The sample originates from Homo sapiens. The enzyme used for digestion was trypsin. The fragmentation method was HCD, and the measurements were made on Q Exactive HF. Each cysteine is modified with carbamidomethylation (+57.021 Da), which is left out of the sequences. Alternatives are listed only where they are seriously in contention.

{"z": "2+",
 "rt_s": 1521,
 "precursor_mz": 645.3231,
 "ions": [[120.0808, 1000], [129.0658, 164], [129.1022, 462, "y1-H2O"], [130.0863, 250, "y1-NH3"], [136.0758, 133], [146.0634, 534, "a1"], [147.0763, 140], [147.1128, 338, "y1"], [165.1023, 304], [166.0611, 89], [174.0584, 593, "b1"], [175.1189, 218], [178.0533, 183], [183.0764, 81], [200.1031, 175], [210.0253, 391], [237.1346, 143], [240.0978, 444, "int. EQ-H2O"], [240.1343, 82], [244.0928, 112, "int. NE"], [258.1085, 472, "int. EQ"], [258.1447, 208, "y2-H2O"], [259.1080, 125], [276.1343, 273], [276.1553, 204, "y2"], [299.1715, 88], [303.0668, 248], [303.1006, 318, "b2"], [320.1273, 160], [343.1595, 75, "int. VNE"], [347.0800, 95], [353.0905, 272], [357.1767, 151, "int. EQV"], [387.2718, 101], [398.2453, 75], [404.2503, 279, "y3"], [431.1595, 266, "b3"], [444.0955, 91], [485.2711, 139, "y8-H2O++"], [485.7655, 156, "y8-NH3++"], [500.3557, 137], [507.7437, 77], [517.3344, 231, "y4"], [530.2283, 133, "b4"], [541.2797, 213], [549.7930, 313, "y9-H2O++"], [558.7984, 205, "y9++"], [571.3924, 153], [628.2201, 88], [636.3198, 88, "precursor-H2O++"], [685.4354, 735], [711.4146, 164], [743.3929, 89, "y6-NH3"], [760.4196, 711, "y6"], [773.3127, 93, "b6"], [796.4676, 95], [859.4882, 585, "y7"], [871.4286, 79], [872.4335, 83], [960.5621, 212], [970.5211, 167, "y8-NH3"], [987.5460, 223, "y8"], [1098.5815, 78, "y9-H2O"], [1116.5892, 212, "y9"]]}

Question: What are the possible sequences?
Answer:
  [+42.0106]-MEQVNELKEK (prob. 99%)